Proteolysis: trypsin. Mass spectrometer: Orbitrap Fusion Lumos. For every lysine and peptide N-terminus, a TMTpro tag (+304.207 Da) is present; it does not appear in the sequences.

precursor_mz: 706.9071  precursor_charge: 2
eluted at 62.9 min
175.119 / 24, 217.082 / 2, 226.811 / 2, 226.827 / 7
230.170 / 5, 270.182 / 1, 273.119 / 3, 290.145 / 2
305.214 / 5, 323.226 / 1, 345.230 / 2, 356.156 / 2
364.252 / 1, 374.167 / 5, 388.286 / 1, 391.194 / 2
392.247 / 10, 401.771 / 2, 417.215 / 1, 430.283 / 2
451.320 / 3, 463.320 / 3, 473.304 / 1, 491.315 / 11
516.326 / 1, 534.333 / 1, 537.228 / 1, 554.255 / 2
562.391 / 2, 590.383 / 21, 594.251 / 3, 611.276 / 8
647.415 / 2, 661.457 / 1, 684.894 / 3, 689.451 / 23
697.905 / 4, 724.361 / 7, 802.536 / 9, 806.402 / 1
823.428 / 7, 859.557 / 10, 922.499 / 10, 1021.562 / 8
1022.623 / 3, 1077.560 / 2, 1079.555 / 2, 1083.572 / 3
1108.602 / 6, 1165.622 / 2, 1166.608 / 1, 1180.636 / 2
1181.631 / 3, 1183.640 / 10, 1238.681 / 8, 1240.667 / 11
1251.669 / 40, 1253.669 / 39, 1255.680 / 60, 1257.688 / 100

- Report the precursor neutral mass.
  With 1.00728 as the proton mass, (m/z − 1.00728) × 2 = 1411.800 Da.

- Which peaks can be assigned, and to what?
  175.119 y1; 270.182 internal VLG; 273.119 y2-NH3; 290.145 y2; 305.214 tag ion; 364.252 a1; 374.167 y3-NH3; 391.194 y3; 392.247 b1; 463.320 a2; 473.304 b2-H2O; 491.315 b2; 537.228 y4-NH3; 554.255 y4; 562.391 a3; 590.383 b3; 594.251 y5-NH3; 611.276 y5; 661.457 a4; 689.451 b4; 697.905 precursor-H2O^2; 724.361 y6; 802.536 b5; 806.402 y7-NH3; 823.428 y7; 859.557 b6; 922.499 y8; 1021.562 y9; 1022.623 b7; 1238.681 b9

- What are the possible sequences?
  SVVVLGYTDR
Posterior probability: 99%